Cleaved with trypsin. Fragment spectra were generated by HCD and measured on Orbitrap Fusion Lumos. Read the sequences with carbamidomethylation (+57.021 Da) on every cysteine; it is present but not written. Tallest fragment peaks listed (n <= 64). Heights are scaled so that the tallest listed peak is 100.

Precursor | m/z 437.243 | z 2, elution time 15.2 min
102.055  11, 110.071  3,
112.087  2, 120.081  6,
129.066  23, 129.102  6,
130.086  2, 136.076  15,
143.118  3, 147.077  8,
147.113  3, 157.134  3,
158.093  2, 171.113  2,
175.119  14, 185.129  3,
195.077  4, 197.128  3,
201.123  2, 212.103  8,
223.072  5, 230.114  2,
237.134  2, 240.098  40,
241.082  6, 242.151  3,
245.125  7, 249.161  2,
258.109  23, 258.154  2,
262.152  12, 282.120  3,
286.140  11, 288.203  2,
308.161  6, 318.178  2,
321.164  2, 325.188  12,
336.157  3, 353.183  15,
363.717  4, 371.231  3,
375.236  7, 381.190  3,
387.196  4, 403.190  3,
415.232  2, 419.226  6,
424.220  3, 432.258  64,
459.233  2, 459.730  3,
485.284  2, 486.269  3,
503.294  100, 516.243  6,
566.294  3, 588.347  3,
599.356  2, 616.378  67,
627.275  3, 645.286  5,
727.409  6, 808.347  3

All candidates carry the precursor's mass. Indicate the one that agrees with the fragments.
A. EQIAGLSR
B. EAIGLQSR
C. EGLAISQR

A, that is, EQIAGLSR.

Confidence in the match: firm
Assigned peaks: 175.119 -> y1, 262.152 -> y2, 375.236 -> y3, 432.258 -> y4, 503.294 -> y5, 616.378 -> y6, 258.109 -> b2, 158.093 -> y1-NH3, 245.125 -> y2-NH3, 415.232 -> y4-NH3, 485.284 -> y5-H2O, 486.269 -> y5-NH3, 599.356 -> y6-NH3, 727.409 -> y7-NH3, 363.717 -> y7-H2O²⁺, 240.098 -> b2-H2O, 241.082 -> b2-NH3, 353.183 -> b3-H2O, 424.220 -> b4-H2O, 102.055 -> a1, 230.114 -> a2, 129.066 -> internal AG, 143.118 -> internal GL-CO, 157.134 -> internal IA-CO, 171.113 -> internal GL, 185.129 -> internal IA, 201.123 -> internal LS, 242.151 -> internal QI, 112.087 -> imm(R-NH3)